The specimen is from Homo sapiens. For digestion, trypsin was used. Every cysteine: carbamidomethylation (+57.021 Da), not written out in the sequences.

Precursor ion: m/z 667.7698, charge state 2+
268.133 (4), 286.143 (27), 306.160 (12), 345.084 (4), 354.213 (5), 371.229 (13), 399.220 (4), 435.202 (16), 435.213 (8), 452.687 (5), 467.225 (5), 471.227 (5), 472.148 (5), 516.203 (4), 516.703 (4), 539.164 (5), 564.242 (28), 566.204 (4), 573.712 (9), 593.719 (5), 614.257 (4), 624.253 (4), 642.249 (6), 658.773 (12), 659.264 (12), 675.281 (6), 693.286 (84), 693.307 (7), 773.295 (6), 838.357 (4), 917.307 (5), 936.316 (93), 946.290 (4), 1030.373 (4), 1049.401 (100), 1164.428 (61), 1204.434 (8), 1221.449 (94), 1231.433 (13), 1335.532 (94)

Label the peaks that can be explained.
y2: 306.16
y3: 435.20
y4: 564.24
y5: 693.29
y6: 936.32
y7: 1049.40
y8: 1164.43
y9: 1221.45
b3: 286.14
b4: 399.22
b5: 642.25
y5-18: 675.28
y7-18^2: 516.20
y8-18^2: 573.71
a4: 371.23
a5: 614.26
int. DLY[+79.9663]: 472.15
y7-18^2 iso1: 516.70

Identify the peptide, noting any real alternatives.
LGDLY[+79.9663]EEEMR (confidence 99%)

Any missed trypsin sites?
No site was missed.